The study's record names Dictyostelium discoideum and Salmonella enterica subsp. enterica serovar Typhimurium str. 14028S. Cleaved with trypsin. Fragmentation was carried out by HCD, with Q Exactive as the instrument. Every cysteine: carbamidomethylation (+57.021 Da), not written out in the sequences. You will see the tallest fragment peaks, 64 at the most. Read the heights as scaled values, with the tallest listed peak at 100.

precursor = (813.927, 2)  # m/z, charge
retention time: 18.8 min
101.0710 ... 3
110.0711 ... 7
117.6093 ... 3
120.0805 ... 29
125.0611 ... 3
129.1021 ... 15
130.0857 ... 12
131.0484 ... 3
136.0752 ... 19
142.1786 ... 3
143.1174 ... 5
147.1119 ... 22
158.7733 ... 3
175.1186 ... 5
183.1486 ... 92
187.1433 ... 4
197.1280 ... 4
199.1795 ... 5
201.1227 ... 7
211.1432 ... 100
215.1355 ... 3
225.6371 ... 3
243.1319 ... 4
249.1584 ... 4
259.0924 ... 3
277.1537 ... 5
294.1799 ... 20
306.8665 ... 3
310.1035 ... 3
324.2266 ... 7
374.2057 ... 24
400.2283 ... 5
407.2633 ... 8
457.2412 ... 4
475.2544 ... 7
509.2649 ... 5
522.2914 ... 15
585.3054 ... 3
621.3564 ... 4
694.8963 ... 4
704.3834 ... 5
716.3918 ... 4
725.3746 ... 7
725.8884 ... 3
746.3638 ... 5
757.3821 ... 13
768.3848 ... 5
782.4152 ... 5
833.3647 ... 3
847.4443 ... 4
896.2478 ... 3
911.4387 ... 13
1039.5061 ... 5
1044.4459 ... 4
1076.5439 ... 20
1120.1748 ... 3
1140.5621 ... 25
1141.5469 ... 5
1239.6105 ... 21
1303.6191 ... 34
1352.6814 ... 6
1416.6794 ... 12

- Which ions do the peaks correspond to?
  y1	147.11
y2	294.18
y3	407.26
y4	522.29
y5	621.36
y6	768.38
y7	911.44
y8	1039.51
y9	1140.56
y10	1303.62
y12^2	757.38
b2	211.14
b3	324.23
b6	716.39
y1-H2O	129.10
y1-NH3	130.09
y2-NH3	277.15
a2	183.15
internal PIY	374.21
internal PIYT	475.25
internal PIYTQE(me)	746.36
Imm-Q	101.07
Imm-F	120.08
Imm-Y	136.08

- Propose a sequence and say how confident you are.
  IPIYTQE(me)M(ox)VDIFK
Chance of being right: 90%